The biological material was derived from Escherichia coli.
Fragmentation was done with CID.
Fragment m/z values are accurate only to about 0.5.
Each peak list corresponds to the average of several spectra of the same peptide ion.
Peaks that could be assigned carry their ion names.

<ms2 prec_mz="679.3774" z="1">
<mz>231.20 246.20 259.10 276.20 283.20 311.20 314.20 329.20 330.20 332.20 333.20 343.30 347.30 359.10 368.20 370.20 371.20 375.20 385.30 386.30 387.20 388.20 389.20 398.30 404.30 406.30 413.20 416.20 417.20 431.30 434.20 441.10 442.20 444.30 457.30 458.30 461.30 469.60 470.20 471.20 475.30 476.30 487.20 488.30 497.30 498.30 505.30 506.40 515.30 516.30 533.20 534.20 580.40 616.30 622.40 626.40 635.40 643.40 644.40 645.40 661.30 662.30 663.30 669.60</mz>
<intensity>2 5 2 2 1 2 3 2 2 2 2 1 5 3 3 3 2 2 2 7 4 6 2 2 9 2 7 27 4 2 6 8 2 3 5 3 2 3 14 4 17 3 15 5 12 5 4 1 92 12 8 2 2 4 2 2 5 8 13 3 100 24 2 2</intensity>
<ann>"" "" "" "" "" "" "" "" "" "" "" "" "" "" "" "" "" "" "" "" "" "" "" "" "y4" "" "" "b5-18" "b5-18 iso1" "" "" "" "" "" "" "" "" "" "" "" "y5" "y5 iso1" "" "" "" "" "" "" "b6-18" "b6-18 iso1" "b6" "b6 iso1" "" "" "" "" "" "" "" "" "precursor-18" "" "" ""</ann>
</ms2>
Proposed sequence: GFAGTVK
Match probability: 99%
Other candidates: nothing close
PTMs: none | Cleavages seen: 3 of 6 | Protein match: Large ribosomal subunit protein uL3 (rplC, P60438) | Location: 117-123 | Protein's organism: Escherichia coli | Stretches of unproven order: G1-F2, G4-V6